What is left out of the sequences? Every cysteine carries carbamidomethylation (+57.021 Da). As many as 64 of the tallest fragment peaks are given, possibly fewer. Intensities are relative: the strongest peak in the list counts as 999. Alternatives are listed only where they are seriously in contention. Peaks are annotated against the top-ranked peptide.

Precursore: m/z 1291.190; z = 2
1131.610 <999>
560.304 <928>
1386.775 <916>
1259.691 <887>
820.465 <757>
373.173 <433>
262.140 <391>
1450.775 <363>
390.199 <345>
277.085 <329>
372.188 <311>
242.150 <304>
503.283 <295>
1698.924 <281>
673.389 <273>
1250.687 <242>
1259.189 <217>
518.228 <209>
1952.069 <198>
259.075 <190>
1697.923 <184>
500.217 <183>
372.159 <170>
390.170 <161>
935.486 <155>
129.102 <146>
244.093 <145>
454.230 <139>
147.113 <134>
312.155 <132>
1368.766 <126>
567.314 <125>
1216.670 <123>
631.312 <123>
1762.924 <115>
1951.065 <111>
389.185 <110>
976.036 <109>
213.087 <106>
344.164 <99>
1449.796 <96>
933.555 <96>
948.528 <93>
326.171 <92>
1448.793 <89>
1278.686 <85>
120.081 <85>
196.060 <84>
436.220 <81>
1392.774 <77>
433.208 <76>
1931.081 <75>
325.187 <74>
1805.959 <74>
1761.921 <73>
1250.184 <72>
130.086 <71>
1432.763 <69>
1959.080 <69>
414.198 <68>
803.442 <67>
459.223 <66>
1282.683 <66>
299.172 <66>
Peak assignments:
y1: 147.113
y2: 262.140
y3: 390.199
y4: 503.283
y5: 560.304
y6: 673.389
y7: 820.465
y8: 935.486
y10: 1131.610
y18: 1951.065
y18^2+: 976.036
b2: 277.085
b3: 390.170
b4: 518.228
b5: 631.312
b13: 1450.775
b16: 1761.921
y1-H2O: 129.102
y1-NH3: 130.086
y3-H2O: 372.188
y3-NH3: 373.173
b2-CH4SO: 213.087
b2-H2O: 259.075
b3-CH4SO: 326.171
b3-H2O: 372.159
b4-CH4SO: 454.230
b4-H2O: 500.217
b5-CH4SO: 567.314
b9-CH4SO: 948.528
b13-CH4SO: 1386.775
b13-H2O: 1432.763
b16-CH4SO: 1697.923
parent-CH4SO^2+: 1259.189
parent-NH3^2+: 1282.683
int(IQ): 242.150
int(QD): 244.093
int(GLQ): 299.172
int(DPV): 312.155
int(M(+15.99)IQ): 389.185
int(GLQD): 414.198
int(DFLG): 433.208
int(PVDF): 459.223
immonium F: 120.081
b16-CH4SO isotope: 1698.924
b16 isotope: 1762.924
y18 isotope: 1952.069
Peptide call: EM(+15.99)IQLPGARPILDPVDFLGLQDK
Reliability: secure
Also possible: none
Calculated monoisotopic mass: 2580.3622 Da; Explained intensity: 81%; Cleavages seen: 13 of 22; Protein match: NADPH:adrenodoxin oxidoreductase, mitochondrial (FDXR, P22570); Residues: 243-265; Measured neutral mass: 2580.365 Da

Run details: Sample species: Homo sapiens. The sample: clinical group: histologically normal; time: fetal; material: testis; extract: SDS-PAGE gel protein fractionation; method: gel fractionation, LTQ Orbitrap Velos; fraction: 12. The protease here was trypsin. Note that fragmentation was by HCD.